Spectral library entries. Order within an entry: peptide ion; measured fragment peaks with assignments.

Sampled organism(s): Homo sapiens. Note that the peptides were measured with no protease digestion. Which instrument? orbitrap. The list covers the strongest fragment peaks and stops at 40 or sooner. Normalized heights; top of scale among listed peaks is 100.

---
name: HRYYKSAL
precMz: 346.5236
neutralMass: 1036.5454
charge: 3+
mass: [72.080,84.082,86.097,87.056,88.040,110.072,112.088,120.081,129.103,131.082,132.102,136.076,159.077,165.055,175.119,177.087,180.113,182.082,209.104,219.957,277.140,293.493,294.168,315.179,321.156,338.183,361.211,380.706,387.275,451.266,461.252,500.355,511.192,592.299,620.291,637.319,748.389,799.404,835.418,923.475]
i: [2.3,24.5,100.0,20.3,9.8,36.4,6.0,4.1,31.6,3.1,30.0,26.7,4.4,3.9,2.1,2.6,5.9,7.2,3.0,5.0,3.8,2.3,5.3,7.1,3.8,20.8,2.7,4.5,2.1,3.8,7.3,2.5,4.2,5.3,8.5,9.0,3.9,9.4,6.9,10.1]
label: [null,"imm(K-NH3)","imm(L/I)",null,null,"imm(H)","imm(R-NH3)",null,null,"internal SA-CO","y1","imm(Y)","internal SA",null,null,null,null,null,null,null,"b2-NH3",null,"b2",null,null,null,null,null,null,null,null,null,null,"a4","b4",null,"b5",null,"b6",null]
Confidence in the match: high, 98%

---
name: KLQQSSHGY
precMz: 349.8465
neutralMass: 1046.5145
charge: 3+
mass: [84.045,84.082,86.097,101.072,101.108,110.072,129.066,129.103,136.076,165.055,171.077,182.082,195.088,195.114,197.165,212.140,224.176,225.099,225.160,239.103,242.187,259.213,276.109,282.117,312.130,340.738,352.235,353.220,370.247,376.163,387.272,395.168,463.193,479.191,480.185,550.227,661.260,698.864,708.464,1047.529]
i: [100.0,72.4,24.0,26.4,5.9,35.3,8.4,76.6,50.5,6.2,5.9,10.7,7.0,7.2,7.7,6.9,7.6,28.4,11.4,5.4,28.3,5.8,5.8,9.6,6.5,6.4,8.1,8.3,18.8,20.3,19.3,6.4,20.9,6.4,5.1,16.0,13.4,7.2,6.5,11.0]
label: ["imm(Q-NH3)","imm(K-NH3)","imm(L/I)","imm(Q)","a1","imm(H)",null,null,"imm(Y)",null,null,"y1",null,null,null,null,"b2-H2O",null,"b2-NH3","y2","b2",null,null,null,"internal SSH",null,"b3-H2O","b3-NH3","b3","y3",null,null,"y4",null,null,"y5","y6-NH3",null,null,"prec"]
Confidence in the match: high, 99%

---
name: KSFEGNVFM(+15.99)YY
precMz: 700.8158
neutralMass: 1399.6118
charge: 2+
mass: [101.071,102.056,110.072,119.050,120.081,129.102,136.076,157.061,165.055,166.087,174.088,182.082,187.145,198.125,202.085,203.104,207.114,214.086,218.105,231.096,253.119,283.111,295.112,311.107,345.145,393.250,428.185,475.243,647.286,663.313,734.383,744.363,745.354,762.378,892.434,909.446,975.451,992.484,1056.495,1105.515]
i: [1.5,3.5,5.1,5.1,43.8,16.6,100.0,1.5,11.4,1.9,2.1,22.5,2.0,1.5,2.0,4.7,2.1,9.2,5.9,2.1,1.4,8.3,8.9,5.2,19.3,2.0,2.0,1.7,1.4,7.0,4.8,2.1,2.2,31.4,2.1,18.8,2.2,14.1,9.5,1.8]
label: [null,"imm(E)",null,null,"imm(F)",null,"imm(Y)",null,null,null,null,"y1",null,"b2-H2O",null,null,null,null,null,null,null,"internal M(+15.99)Y-CO","internal FM(+15.99)","internal M(+15.99)Y","y2",null,"y3-CH4SO",null,null,"b6","a7","b7-H2O","b7-NH3","b7","b8-NH3","b8",null,"b9-CH4SO","b9",null]
Confidence in the match: high, 99%

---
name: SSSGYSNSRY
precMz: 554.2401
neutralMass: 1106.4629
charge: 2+
mass: [84.045,84.082,86.097,99.056,101.072,102.055,110.072,117.066,129.066,129.103,136.076,145.062,147.077,157.061,175.072,182.082,193.098,202.083,214.083,226.083,244.093,283.104,290.114,293.114,301.115,308.125,418.176,425.215,463.230,533.248,539.257,574.370,609.270,626.290,683.306,789.351,846.374,915.397,933.404,1106.605]
i: [4.2,3.1,2.9,1.8,4.3,12.5,2.0,3.3,16.7,5.6,49.5,6.2,43.5,15.2,33.1,5.4,5.7,1.9,1.8,5.8,12.7,2.2,9.1,4.6,9.3,5.0,1.8,9.2,6.2,8.2,18.4,9.8,1.8,100.0,2.0,31.8,45.3,2.7,56.2,26.3]
label: [null,null,null,null,null,null,null,"internal SG-CO",null,null,"imm(Y)","internal SG","a2","b2-H2O","b2","y1",null,"internal SN",null,null,"b3-H2O",null,"internal SGY-H2O",null,"b4-H2O","internal SGY",null,"y3",null,null,"y4",null,"y5-NH3","y5",null,"y6","y7","y8-H2O","y8",null]
Confidence in the match: high, 99%